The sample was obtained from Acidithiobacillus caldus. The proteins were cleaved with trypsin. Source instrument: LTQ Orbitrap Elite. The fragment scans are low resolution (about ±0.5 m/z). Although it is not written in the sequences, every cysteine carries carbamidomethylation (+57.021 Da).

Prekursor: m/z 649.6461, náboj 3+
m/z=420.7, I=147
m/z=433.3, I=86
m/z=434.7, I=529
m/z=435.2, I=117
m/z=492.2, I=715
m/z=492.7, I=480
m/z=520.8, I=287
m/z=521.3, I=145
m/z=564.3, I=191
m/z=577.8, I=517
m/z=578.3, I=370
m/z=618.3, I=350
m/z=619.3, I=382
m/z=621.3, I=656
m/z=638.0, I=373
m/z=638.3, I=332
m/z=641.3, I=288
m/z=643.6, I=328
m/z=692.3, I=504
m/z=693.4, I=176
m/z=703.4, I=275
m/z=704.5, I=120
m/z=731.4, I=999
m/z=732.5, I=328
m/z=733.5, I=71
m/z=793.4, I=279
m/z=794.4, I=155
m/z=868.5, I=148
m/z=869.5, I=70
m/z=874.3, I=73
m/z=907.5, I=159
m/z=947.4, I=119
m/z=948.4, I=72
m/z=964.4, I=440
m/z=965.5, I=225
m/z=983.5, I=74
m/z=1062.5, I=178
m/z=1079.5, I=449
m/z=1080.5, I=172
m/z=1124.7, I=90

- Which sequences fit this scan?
  RLYGQIHDGNTAGCATGR (99%)

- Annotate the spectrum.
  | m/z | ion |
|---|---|
| 564.3 | y5 |
| 621.3 | y6 |
| 692.3 | y7 |
| 793.4 | y8 |
| 907.5 | y9 |
| 964.4 | y10 |
| 1079.5 | y11 |
| 433.3 | b3 |
| 618.3 | b5 |
| 731.4 | b6 |
| 868.5 | b7 |
| 434.7 | b7++ |
| 983.5 | b8 |
| 492.2 | b8++ |
| 520.8 | b9++ |
| 577.8 | b10++ |
| 947.4 | y10-NH3 |
| 1062.5 | y11-NH3 |
| 619.3 | b11-H2O++ |
| 703.4 | a6 |
| 643.6 | precursor-H2O+++ |
| 693.4 | y7 M+1 |
| 732.5 | b6 M+1 |
| 794.4 | y8 M+1 |
| 869.5 | b7 M+1 |
| 948.4 | y10-NH3 M+1 |
| 1080.5 | y11 M+1 |

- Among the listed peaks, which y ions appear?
  y5, y6, y7, y8, y9, y10 and y11.

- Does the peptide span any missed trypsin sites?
  1 missed, following R1.